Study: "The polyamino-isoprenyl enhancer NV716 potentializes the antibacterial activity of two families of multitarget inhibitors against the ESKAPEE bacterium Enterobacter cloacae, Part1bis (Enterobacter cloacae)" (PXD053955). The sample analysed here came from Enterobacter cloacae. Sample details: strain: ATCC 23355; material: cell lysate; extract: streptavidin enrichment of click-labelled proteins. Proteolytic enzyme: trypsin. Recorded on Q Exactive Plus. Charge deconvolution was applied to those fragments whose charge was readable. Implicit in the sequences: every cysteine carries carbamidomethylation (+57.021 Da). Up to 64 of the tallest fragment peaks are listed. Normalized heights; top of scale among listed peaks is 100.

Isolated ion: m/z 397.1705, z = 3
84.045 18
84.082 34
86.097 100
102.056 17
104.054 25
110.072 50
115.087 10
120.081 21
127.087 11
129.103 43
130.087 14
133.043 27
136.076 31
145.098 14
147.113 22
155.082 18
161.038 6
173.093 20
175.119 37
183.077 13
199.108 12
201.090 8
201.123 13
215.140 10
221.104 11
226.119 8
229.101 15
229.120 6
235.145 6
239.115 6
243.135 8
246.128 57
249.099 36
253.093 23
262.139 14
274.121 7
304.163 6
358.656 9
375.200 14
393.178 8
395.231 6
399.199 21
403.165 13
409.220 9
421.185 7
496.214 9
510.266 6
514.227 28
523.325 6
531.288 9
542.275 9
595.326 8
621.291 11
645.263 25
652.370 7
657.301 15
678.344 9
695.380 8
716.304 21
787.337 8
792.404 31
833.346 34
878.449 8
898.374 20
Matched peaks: imm. E-H2O = 84.045 | imm. K-NH3 = 84.082 | imm. L/I = 86.097 | imm. E = 102.056 | imm. M = 104.054 | imm. H = 110.072 | y1-H2O = 129.103 | y1-NH3 = 130.087 | a1 = 133.043 | y1 = 147.113 | LE-CO internal = 215.140 | LE internal = 243.135 | a2 = 246.128 | DH internal = 253.093 | y2 = 262.139 | b2 = 274.121 | y6++ = 358.656 | y3 = 399.199 | b3 = 403.165 | y4-H2O = 496.214 | y4 = 514.227 | y5 = 645.263 | y6 = 716.304 | y7 = 787.337 | y8-H2O = 898.374
Best hit: CLEAAMDHDK (prob. 99%)
Modified residues: only the fixed ones
Chemical formula: C47H76N14O18S2
Theoretical neutral mass: 1188.4903 Da
Explained intensity: 55%
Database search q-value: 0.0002
Order not shown by the fragments: C1-L2